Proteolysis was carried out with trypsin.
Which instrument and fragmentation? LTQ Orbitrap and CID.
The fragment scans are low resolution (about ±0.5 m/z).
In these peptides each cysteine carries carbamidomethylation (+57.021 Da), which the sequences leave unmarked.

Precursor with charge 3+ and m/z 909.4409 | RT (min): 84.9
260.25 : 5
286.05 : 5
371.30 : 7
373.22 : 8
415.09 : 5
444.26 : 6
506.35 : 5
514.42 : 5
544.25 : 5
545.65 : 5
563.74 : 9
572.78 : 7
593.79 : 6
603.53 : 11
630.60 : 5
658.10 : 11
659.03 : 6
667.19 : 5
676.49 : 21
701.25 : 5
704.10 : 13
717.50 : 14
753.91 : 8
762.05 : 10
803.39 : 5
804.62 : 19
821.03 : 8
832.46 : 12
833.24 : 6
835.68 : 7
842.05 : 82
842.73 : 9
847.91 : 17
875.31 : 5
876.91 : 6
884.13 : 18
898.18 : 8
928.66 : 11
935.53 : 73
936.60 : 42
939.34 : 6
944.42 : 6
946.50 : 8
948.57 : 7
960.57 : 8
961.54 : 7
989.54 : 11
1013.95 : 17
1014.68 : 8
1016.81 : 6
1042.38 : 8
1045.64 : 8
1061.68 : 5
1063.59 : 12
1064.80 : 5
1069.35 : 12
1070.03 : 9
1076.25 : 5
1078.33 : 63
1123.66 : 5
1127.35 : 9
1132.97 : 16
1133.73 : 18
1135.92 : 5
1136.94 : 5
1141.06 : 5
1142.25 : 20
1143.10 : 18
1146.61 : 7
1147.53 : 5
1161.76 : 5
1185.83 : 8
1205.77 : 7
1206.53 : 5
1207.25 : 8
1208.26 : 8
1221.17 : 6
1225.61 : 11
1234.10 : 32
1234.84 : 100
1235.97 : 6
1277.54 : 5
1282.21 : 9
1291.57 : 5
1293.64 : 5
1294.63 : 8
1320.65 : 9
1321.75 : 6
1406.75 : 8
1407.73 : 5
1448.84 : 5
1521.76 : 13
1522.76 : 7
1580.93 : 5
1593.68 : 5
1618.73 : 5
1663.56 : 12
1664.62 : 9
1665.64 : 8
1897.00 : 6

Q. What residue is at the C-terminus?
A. Lysine, K.

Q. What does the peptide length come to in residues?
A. 23 residues long.

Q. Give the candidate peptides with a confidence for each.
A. ADQEKEMQWFIDAAKPFQGMDIK
Reliability: firm

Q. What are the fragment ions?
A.
y(2) 260.25
b(4) 444.26
y(4) 506.35
y(11)²⁺ 603.53
b(6) 701.25
b(11)²⁺ 704.10
y(13)²⁺ 717.50
b(7) or b(14)²⁺ 832.46
y(15)²⁺ 884.13
y(8) 935.53
y(8) M+1 936.60
b(8) 960.57
y(17)²⁺ 1013.95
y(9)-H2O 1045.64
y(9) 1063.59
y(18)²⁺ 1078.33
y(19)²⁺ 1142.25
b(9) 1146.61
b(9) M+1 1147.53
y(11) 1205.77
b(21)²⁺ 1234.10
b(10) 1293.64
y(12) 1320.65
y(12) M+1 1321.75
b(11) 1406.75
b(11) M+1 1407.73
b(12) 1521.76
b(12) M+1 1522.76
y(14) 1580.93

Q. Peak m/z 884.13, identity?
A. The peak at m/z 884.13 comes from y(15)²⁺, that is, the last 15 residues (WFIDAAKPFQGMDIK), charge 2+.